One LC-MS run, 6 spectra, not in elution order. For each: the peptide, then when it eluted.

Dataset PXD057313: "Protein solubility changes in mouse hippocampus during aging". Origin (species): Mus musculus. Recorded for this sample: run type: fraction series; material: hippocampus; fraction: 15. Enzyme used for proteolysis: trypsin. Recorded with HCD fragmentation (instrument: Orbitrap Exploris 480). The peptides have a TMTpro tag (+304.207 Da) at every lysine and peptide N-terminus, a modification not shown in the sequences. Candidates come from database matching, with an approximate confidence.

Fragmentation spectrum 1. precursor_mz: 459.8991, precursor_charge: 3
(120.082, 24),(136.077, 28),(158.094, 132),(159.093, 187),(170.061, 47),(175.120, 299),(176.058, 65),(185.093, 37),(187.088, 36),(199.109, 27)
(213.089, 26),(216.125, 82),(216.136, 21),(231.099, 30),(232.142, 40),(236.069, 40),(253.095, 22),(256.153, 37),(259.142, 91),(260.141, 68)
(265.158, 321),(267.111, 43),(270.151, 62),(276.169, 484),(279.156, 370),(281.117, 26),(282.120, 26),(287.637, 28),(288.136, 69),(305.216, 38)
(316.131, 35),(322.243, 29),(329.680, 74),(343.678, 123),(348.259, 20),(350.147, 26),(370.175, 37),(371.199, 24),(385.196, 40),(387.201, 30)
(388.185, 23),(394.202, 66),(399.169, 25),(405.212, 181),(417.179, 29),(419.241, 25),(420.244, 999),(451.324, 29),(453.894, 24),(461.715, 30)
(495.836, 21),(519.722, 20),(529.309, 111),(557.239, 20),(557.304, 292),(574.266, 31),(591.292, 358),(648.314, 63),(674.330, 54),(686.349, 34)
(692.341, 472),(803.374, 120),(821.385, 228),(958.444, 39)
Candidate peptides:
1. DHETWETR [99%]
Marked peaks:
(120.082, 24) [?],(136.077, 28) [?],(158.094, 132) [y1-NH3],(159.093, 187) [W immonium],(170.061, 47) [?],(175.120, 299) [y1],(176.058, 65) [?],(185.093, 37) [?],(187.088, 36) [?],(199.109, 27) [?]
(213.089, 26) [internal-ET-H2O],(216.125, 82) [?],(216.136, 21) [?],(231.099, 30) [internal-ET],(232.142, 40) [?],(236.069, 40) [?],(253.095, 22) [?],(256.153, 37) [?],(259.142, 91) [y2-NH3],(260.141, 68) [internal-TW-CO]
(265.158, 321) [?],(267.111, 43) [internal-HE],(270.151, 62) [b2-H2O++],(276.169, 484) [y2],(279.156, 370) [b2++],(281.117, 26) [?],(282.120, 26) [?],(287.637, 28) [y4-NH3++],(288.136, 69) [internal-TW],(305.216, 38) [whole tag]
(316.131, 35) [internal-WE],(322.243, 29) [?],(329.680, 74) [?],(343.678, 123) [b3++],(348.259, 20) [?],(350.147, 26) [?],(370.175, 37) [?],(371.199, 24) [?],(385.196, 40) [b4-H2O++],(387.201, 30) [y3-H2O]
(388.185, 23) [y3-NH3],(394.202, 66) [b4++],(399.169, 25) [internal-ETW-H2O],(405.212, 181) [y3],(417.179, 29) [internal-ETW],(419.241, 25) [?],(420.244, 999) [b1],(451.324, 29) [?],(453.894, 24) [p-H2O+++],(461.715, 30) [?]
(495.836, 21) [?],(519.722, 20) [?],(529.309, 111) [a2],(557.239, 20) [?],(557.304, 292) [b2],(574.266, 31) [y4-NH3],(591.292, 358) [y4],(648.314, 63) [?],(674.330, 54) [y5-H2O],(686.349, 34) [b3]
(692.341, 472) [y5],(803.374, 120) [y6-H2O],(821.385, 228) [y6],(958.444, 39) [y7]
Eluted at 22.0 min

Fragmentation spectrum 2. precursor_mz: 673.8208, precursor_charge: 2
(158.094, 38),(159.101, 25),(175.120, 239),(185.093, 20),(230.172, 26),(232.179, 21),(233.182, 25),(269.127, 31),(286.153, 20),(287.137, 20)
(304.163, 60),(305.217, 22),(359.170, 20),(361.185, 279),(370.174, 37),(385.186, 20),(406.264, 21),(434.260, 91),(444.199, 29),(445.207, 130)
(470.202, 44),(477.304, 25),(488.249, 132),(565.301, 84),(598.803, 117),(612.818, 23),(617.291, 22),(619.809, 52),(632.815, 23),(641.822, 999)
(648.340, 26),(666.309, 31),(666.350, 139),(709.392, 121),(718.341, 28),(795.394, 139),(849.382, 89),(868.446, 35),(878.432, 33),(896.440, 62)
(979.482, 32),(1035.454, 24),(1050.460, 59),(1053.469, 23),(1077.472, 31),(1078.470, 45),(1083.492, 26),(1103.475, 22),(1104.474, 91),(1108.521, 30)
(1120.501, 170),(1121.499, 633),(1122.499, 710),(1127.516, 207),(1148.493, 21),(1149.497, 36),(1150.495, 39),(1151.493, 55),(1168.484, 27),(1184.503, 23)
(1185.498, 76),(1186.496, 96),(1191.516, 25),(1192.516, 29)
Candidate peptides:
1. EMTETM[+15.9949]ER [99%]
Marked peaks:
(158.094, 38) [y1-NH3],(159.101, 25) [?],(175.120, 239) [y1],(185.093, 20) [?],(230.172, 26) [?],(232.179, 21) [?],(233.182, 25) [?],(269.127, 31) [?],(286.153, 20) [y2-H2O],(287.137, 20) [y2-NH3]
(304.163, 60) [y2],(305.217, 22) [whole tag],(359.170, 20) [?],(361.185, 279) [?],(370.174, 37) [?],(385.186, 20) [?],(406.264, 21) [a1],(434.260, 91) [b1],(444.199, 29) [?],(445.207, 130) [?]
(470.202, 44) [?],(477.304, 25) [?],(488.249, 132) [y4-CH4SO],(565.301, 84) [b2],(598.803, 117) [?],(612.818, 23) [?],(617.291, 22) [y5-CH4SO],(619.809, 52) [?],(632.815, 23) [?],(641.822, 999) [p-CH4SO++]
(648.340, 26) [b3-H2O],(666.309, 31) [?],(666.350, 139) [b3],(709.392, 121) [?],(718.341, 28) [y6-CH4SO],(795.394, 139) [b4],(849.382, 89) [y7-CH4SO],(868.446, 35) [a5],(878.432, 33) [b5-H2O],(896.440, 62) [b5]
(979.482, 32) [b6-CH4SO],(1035.454, 24) [?],(1050.460, 59) [?],(1053.469, 23) [?],(1077.472, 31) [?],(1078.470, 45) [?],(1083.492, 26) [?],(1103.475, 22) [?],(1104.474, 91) [?],(1108.521, 30) [b7-CH4SO]
(1120.501, 170) [?],(1121.499, 633) [?],(1122.499, 710) [?],(1127.516, 207) [?],(1148.493, 21) [?],(1149.497, 36) [?],(1150.495, 39) [?],(1151.493, 55) [?],(1168.484, 27) [?],(1184.503, 23) [?]
(1185.498, 76) [?],(1186.496, 96) [?],(1191.516, 25) [?],(1192.516, 29) [?]
Eluted at 23.4 min

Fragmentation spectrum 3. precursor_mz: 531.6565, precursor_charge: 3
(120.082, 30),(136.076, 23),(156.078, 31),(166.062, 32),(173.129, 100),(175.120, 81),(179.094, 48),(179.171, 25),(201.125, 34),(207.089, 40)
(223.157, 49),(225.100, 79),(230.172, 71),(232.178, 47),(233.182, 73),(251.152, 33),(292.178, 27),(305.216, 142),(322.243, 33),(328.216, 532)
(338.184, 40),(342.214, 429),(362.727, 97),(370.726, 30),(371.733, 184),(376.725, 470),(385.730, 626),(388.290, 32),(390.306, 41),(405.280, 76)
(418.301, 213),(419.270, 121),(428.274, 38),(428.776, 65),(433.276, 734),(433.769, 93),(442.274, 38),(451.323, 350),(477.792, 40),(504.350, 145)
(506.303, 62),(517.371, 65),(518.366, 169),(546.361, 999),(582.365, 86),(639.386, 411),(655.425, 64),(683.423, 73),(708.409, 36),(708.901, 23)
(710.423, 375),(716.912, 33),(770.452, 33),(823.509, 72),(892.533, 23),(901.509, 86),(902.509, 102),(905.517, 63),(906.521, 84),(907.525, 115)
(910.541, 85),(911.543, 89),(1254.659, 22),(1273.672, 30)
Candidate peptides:
1. QLHSLAGMK [99%]
Marked peaks:
(120.082, 30) [?],(136.076, 23) [?],(156.078, 31) [?],(166.062, 32) [?],(173.129, 100) [internal-SL-CO],(175.120, 81) [?],(179.094, 48) [?],(179.171, 25) [?],(201.125, 34) [internal-SL],(207.089, 40) [internal-HS-H2O]
(223.157, 49) [internal-LH-CO],(225.100, 79) [internal-HS],(230.172, 71) [?],(232.178, 47) [?],(233.182, 73) [?],(251.152, 33) [internal-LH],(292.178, 27) [?],(305.216, 142) [whole tag],(322.243, 33) [?],(328.216, 532) [?]
(338.184, 40) [internal-LHS],(342.214, 429) [b3++],(362.727, 97) [?],(370.726, 30) [?],(371.733, 184) [?],(376.725, 470) [b4-H2O++],(385.730, 626) [b4++],(388.290, 32) [?],(390.306, 41) [?],(405.280, 76) [a1]
(418.301, 213) [?],(419.270, 121) [?],(428.274, 38) [?],(428.776, 65) [?],(433.276, 734) [b1],(433.769, 93) [?],(442.274, 38) [b5++],(451.323, 350) [y1],(477.792, 40) [b6++],(504.350, 145) [?]
(506.303, 62) [b7++],(517.371, 65) [?],(518.366, 169) [a2],(546.361, 999) [b2],(582.365, 86) [y2],(639.386, 411) [y3],(655.425, 64) [a3],(683.423, 73) [b3],(708.409, 36) [?],(708.901, 23) [?]
(710.423, 375) [y4],(716.912, 33) [?],(770.452, 33) [b4],(823.509, 72) [y5],(892.533, 23) [y6-H2O],(901.509, 86) [?],(902.509, 102) [?],(905.517, 63) [?],(906.521, 84) [?],(907.525, 115) [?]
(910.541, 85) [y6],(911.543, 89) [y6 13C],(1254.659, 22) [?],(1273.672, 30) [?]
Eluted at 84.0 min

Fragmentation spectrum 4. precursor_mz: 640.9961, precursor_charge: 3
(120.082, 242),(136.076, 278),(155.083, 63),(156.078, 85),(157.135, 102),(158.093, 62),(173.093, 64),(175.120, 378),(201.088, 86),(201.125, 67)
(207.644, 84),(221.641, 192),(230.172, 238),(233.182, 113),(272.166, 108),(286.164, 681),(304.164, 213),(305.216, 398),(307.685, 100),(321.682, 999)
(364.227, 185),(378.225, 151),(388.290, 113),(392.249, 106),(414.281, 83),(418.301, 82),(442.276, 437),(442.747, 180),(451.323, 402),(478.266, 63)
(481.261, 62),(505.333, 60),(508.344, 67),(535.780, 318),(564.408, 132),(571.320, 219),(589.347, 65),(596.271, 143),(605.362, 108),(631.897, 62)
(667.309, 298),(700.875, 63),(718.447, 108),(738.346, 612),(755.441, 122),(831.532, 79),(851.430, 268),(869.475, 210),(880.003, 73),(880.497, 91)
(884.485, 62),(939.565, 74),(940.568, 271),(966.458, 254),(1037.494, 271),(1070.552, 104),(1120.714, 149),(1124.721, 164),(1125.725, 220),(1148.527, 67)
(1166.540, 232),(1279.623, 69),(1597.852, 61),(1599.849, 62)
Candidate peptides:
1. HEAIEADIAAYEER [99%]
Marked peaks:
(120.082, 242) [?],(136.076, 278) [Y immonium],(155.083, 63) [?],(156.078, 85) [?],(157.135, 102) [?],(158.093, 62) [y1-NH3],(173.093, 64) [internal-EA-CO],(175.120, 378) [y1],(201.088, 86) [internal-EA],(201.125, 67) [?]
(207.644, 84) [?],(221.641, 192) [b1++],(230.172, 238) [?],(233.182, 113) [?],(272.166, 108) [?],(286.164, 681) [b2++],(304.164, 213) [y2],(305.216, 398) [whole tag],(307.685, 100) [?],(321.682, 999) [b3++]
(364.227, 185) [?],(378.225, 151) [b4++],(388.290, 113) [?],(392.249, 106) [?],(414.281, 83) [a1],(418.301, 82) [?],(442.276, 437) [b1],(442.747, 180) [b5++],(451.323, 402) [?],(478.266, 63) [b6++]
(481.261, 62) [?],(505.333, 60) [?],(508.344, 67) [?],(535.780, 318) [b7++],(564.408, 132) [?],(571.320, 219) [b2],(589.347, 65) [?],(596.271, 143) [y4],(605.362, 108) [?],(631.897, 62) [?]
(667.309, 298) [y5],(700.875, 63) [?],(718.447, 108) [?],(738.346, 612) [y6],(755.441, 122) [b4],(831.532, 79) [?],(851.430, 268) [y7],(869.475, 210) [?],(880.003, 73) [?],(880.497, 91) [?]
(884.485, 62) [b5],(939.565, 74) [?],(940.568, 271) [?],(966.458, 254) [y8],(1037.494, 271) [y9],(1070.552, 104) [b7],(1120.714, 149) [?],(1124.721, 164) [?],(1125.725, 220) [?],(1148.527, 67) [y10-H2O]
(1166.540, 232) [y10],(1279.623, 69) [y11],(1597.852, 61) [?],(1599.849, 62) [?]
Eluted at 88.9 min

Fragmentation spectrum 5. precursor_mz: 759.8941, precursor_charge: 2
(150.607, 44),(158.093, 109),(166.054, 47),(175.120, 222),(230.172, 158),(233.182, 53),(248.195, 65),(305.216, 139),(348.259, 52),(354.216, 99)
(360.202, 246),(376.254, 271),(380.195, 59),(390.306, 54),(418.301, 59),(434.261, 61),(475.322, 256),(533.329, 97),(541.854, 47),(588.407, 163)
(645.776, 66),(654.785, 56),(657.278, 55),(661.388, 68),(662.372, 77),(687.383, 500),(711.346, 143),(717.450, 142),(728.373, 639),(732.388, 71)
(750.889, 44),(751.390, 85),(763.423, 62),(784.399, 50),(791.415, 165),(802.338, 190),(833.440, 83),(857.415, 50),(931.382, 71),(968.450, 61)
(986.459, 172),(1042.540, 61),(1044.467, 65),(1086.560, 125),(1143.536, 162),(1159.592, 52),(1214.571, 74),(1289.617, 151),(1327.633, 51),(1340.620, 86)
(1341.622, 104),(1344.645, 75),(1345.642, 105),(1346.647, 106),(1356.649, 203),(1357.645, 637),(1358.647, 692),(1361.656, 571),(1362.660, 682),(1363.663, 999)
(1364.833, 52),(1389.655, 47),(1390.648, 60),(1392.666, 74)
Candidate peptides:
1. LDEEPPGQSSR [99%]
Marked peaks:
(150.607, 44) [?],(158.093, 109) [y1-NH3],(166.054, 47) [?],(175.120, 222) [y1],(230.172, 158) [?],(233.182, 53) [?],(248.195, 65) [?],(305.216, 139) [whole tag],(348.259, 52) [?],(354.216, 99) [?]
(360.202, 246) [?],(376.254, 271) [?],(380.195, 59) [internal-PPGQ],(390.306, 54) [a1],(418.301, 59) [b1],(434.261, 61) [?],(475.322, 256) [?],(533.329, 97) [b2],(541.854, 47) [?],(588.407, 163) [?]
(645.776, 66) [?],(654.785, 56) [?],(657.278, 55) [?],(661.388, 68) [?],(662.372, 77) [b3],(687.383, 500) [?],(711.346, 143) [y7-NH3],(717.450, 142) [?],(728.373, 639) [y7],(732.388, 71) [?]
(750.889, 44) [p-H2O++],(751.390, 85) [?],(763.423, 62) [a4],(784.399, 50) [?],(791.415, 165) [b4],(802.338, 190) [?],(833.440, 83) [?],(857.415, 50) [y8],(931.382, 71) [?],(968.450, 61) [y9-H2O]
(986.459, 172) [y9],(1042.540, 61) [b7],(1044.467, 65) [?],(1086.560, 125) [?],(1143.536, 162) [?],(1159.592, 52) [?],(1214.571, 74) [?],(1289.617, 151) [?],(1327.633, 51) [b10-NH3],(1340.620, 86) [?]
(1341.622, 104) [?],(1344.645, 75) [?],(1345.642, 105) [?],(1346.647, 106) [?],(1356.649, 203) [?],(1357.645, 637) [?],(1358.647, 692) [?],(1361.656, 571) [?],(1362.660, 682) [?],(1363.663, 999) [?]
(1364.833, 52) [?],(1389.655, 47) [?],(1390.648, 60) [?],(1392.666, 74) [?]
Eluted at 44.5 min

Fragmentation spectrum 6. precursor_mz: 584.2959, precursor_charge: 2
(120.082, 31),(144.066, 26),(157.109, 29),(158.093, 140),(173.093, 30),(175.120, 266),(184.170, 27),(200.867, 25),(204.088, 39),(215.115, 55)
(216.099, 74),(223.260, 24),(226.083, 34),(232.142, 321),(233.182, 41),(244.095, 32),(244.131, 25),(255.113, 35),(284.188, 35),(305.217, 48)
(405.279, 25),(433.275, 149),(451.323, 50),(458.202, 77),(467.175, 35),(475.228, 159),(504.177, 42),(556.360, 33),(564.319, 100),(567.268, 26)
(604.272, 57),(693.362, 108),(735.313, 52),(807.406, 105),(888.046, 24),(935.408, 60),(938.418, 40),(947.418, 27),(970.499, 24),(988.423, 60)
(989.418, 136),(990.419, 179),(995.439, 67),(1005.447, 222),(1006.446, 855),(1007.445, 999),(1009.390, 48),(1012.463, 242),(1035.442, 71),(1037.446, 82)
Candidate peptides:
1. QMENEGR [99%]
Marked peaks:
(120.082, 31) [?],(144.066, 26) [?],(157.109, 29) [y1-H2O],(158.093, 140) [y1-NH3],(173.093, 30) [?],(175.120, 266) [y1],(184.170, 27) [?],(200.867, 25) [?],(204.088, 39) [?],(215.115, 55) [y2-NH3]
(216.099, 74) [?],(223.260, 24) [?],(226.083, 34) [?],(232.142, 321) [y2],(233.182, 41) [?],(244.095, 32) [?],(244.131, 25) [?],(255.113, 35) [?],(284.188, 35) [?],(305.217, 48) [whole tag]
(405.279, 25) [a1],(433.275, 149) [b1],(451.323, 50) [?],(458.202, 77) [y4-NH3],(467.175, 35) [?],(475.228, 159) [y4],(504.177, 42) [internal-MENE],(556.360, 33) [?],(564.319, 100) [b2],(567.268, 26) [?]
(604.272, 57) [y5],(693.362, 108) [b3],(735.313, 52) [y6],(807.406, 105) [b4],(888.046, 24) [?],(935.408, 60) [?],(938.418, 40) [?],(947.418, 27) [?],(970.499, 24) [?],(988.423, 60) [?]
(989.418, 136) [?],(990.419, 179) [?],(995.439, 67) [?],(1005.447, 222) [?],(1006.446, 855) [?],(1007.445, 999) [?],(1009.390, 48) [?],(1012.463, 242) [?],(1035.442, 71) [?],(1037.446, 82) [?]
Eluted at 13.7 min